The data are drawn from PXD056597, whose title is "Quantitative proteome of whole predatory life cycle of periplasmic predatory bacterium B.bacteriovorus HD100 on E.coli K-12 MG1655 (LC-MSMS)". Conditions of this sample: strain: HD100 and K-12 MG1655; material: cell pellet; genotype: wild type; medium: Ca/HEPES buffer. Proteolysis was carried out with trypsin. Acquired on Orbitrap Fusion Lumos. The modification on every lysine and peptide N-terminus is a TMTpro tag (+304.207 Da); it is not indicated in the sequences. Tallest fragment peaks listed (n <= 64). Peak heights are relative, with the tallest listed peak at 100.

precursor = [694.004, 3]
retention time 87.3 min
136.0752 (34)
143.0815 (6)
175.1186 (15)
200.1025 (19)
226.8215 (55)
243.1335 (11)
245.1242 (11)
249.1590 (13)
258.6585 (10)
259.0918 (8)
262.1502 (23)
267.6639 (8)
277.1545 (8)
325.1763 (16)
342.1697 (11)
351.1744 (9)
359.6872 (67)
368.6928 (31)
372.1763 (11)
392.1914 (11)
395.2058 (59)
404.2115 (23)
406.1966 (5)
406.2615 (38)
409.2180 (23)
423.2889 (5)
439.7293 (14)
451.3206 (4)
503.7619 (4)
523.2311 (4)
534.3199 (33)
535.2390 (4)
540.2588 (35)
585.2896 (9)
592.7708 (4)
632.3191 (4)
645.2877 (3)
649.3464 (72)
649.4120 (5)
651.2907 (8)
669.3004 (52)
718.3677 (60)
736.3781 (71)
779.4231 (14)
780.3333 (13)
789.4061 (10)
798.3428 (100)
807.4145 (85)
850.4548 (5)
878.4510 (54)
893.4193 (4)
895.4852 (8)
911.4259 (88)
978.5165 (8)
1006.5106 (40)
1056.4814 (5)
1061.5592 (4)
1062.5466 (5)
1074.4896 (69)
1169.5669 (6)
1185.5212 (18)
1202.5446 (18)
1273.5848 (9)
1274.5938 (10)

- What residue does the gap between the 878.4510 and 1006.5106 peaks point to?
  It works out to 128.0596, which fits glutamine (Q) (residue mass 128.0586).

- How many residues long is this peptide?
  15 residues.

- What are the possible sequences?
  TQDSAAQYLEEMFSR
How sure: 0.99

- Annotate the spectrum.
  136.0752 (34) Imm-Y
143.0815 (6) AA internal
175.1186 (15) y1+
200.1025 (19) AQ internal
226.8215 (55) ?
243.1335 (11) LE internal
245.1242 (11) y2-NH3+
249.1590 (13) YL-CO internal
258.6585 (10) ?
259.0918 (8) EE internal
262.1502 (23) y2+
267.6639 (8) ?
277.1545 (8) YL internal
325.1763 (16) ?
342.1697 (11) ?
351.1744 (9) ?
359.6872 (67) ?
368.6928 (31) ?
372.1763 (11) LEE internal
392.1914 (11) y3-NH3+
395.2058 (59) ?
404.2115 (23) ?
406.1966 (5) YLE internal
406.2615 (38) b1+
409.2180 (23) y3+
423.2889 (5) ?
439.7293 (14) ?
451.3206 (4) ?
503.7619 (4) ?
523.2311 (4) y4-NH3+
534.3199 (33) b2+
535.2390 (4) YLEE internal
540.2588 (35) y4+
585.2896 (9) ?
592.7708 (4) y9-H2O++
632.3191 (4) b3-NH3+
645.2877 (3) ?
649.3464 (72) b3+
649.4120 (5) ?
651.2907 (8) y5-H2O+
669.3004 (52) y5+
718.3677 (60) b4-H2O+
736.3781 (71) b4+
779.4231 (14) a5+
780.3333 (13) y6-H2O+
789.4061 (10) b5-H2O+
798.3428 (100) y6+
807.4145 (85) b5+
850.4548 (5) a6+
878.4510 (54) b6+
893.4193 (4) y7-H2O+
895.4852 (8) ?
911.4259 (88) y7+
978.5165 (8) a7+
1006.5106 (40) b7+
1056.4814 (5) y8-H2O+
1061.5592 (4) ?
1062.5466 (5) ?
1074.4896 (69) y8+
1169.5669 (6) b8+
1185.5212 (18) y9-NH3+
1202.5446 (18) y9+
1273.5848 (9) y10+
1274.5938 (10) y10+ iso1

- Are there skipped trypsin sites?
  None were missed.